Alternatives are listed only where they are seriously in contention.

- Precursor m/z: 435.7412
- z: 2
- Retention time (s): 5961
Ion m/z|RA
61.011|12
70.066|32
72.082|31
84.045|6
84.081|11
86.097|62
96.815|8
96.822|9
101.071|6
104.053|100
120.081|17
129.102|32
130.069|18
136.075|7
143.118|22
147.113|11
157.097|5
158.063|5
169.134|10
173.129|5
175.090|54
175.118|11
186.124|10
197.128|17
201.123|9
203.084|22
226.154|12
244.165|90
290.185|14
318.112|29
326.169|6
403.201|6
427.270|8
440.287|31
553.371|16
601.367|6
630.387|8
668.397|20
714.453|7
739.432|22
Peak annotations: imm. P at 70.066, imm. V at 72.082, imm. K-NH3 at 84.081, imm. L/I at 86.097, imm. M at 104.053, y1-H2O+ at 129.102, y1+ at 147.113, int. PV-CO at 169.134, a2+ at 175.090, int. PV at 197.128, b2+ at 203.084, y2-H2O+ at 226.154, y2+ at 244.165, b3+ at 318.112, int. DIP at 326.169, y4+ at 440.287, y5+ at 553.371, y6+ at 668.397, y7+ at 739.432
Proposed peptide: MADIPVPK (high, 99%)
Modified residues: none; Theoretical neutral mass: 869.4681 Da; Error: -0.3 ppm; Intensity explained: 75%; Bonds covered: 6 of 7; Measured neutral mass: 869.468 Da; Stretches of unproven order: P5-V6

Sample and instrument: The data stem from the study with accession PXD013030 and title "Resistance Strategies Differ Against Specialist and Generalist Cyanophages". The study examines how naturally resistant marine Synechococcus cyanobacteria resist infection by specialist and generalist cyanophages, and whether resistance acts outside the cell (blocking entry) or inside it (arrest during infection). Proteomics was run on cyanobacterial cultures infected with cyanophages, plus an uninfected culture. Experimental condition: organism: Synechococcus; treatment: uninfected. Proteins were digested with trypsin. Spectra were recorded on Q Exactive using HCD fragmentation.